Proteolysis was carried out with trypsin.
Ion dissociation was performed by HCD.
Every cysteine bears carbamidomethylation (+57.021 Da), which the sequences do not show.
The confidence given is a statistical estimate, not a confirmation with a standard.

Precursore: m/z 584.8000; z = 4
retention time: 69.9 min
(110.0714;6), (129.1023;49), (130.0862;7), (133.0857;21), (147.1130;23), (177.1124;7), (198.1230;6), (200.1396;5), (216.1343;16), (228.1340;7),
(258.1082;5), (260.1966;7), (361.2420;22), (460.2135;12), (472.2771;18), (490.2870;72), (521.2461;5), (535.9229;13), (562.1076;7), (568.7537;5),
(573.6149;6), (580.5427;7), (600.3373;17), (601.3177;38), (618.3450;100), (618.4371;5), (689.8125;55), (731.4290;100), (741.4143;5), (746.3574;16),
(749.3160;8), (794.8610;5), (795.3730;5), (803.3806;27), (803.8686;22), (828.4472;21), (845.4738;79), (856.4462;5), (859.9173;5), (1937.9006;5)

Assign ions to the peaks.
147.1130 [y1 +K], 260.1966 [y2 +L], 361.2420 [y3 +T], 490.2870 [y4 +E], 618.3450 [y5 +Q], 731.4290 [y6 +L], 845.4738 [y7 +N], 216.1343 [b2 +SK], 749.3160 [b6], 689.8125 [b11++], 460.2135 [b11+++], 746.3574 [b12++ +L], 803.3806 [b13++ +N], 535.9229 [b13+++], 859.9173 [b14++ +L], 573.6149 [b14+++], 129.1023 [y1-H2O], 130.0862 [y1-NH3], 472.2771 [y4-H2O], 600.3373 [y5-H2O], 601.3177 [y5-NH3], 828.4472 [y7-NH3], 198.1230 [b2-H2O], 794.8610 [b13-NH3++], 580.5427 [precursor-NH3++++], 200.1396 [internal NL-CO], 228.1340 [internal NL], 258.1082 [internal EQ], 110.0714 [imm(H)]

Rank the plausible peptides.
SKEQM(ox)ELHHQNLNLQETLK - 0.99

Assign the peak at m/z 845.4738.
You are looking at y7 at m/z 845.4738, which corresponds to the last 7 residues (NLQETLK), charge 1+.